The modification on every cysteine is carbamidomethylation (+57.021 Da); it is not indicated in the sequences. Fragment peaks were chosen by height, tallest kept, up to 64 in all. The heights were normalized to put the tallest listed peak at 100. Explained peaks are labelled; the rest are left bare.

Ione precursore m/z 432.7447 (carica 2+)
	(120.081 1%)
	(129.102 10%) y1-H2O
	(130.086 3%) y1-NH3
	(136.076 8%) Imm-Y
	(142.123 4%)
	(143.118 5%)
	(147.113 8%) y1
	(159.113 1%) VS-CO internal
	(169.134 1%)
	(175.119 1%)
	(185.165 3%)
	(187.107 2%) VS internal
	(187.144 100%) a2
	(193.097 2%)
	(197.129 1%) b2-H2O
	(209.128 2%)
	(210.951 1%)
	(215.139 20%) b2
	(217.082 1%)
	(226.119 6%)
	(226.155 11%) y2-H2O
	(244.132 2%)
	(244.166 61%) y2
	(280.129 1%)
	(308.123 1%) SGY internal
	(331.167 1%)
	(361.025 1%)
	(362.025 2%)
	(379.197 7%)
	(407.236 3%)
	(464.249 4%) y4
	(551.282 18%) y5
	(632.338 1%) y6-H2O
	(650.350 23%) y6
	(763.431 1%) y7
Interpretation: TLVSGYPK
ID confidence: 99%
Also possible: none
Modifications: none | Mass error: -0.5 ppm | Explained intensity: 86% | Bonds covered: 6 of 7 | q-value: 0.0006 | Protein's organism: Homo sapiens | Neutral mass: 863.475 Da | Cleavage: one end was not made by the enzyme

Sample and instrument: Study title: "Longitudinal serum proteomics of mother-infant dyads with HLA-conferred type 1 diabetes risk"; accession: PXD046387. This one is from Homo sapiens. Recorded for this sample: material: serum; clinical group: HLA-conferred type 1 diabetes risk. The protease used was trypsin. The fragmentation method was HCD, and the measurements were made on Q Exactive HF.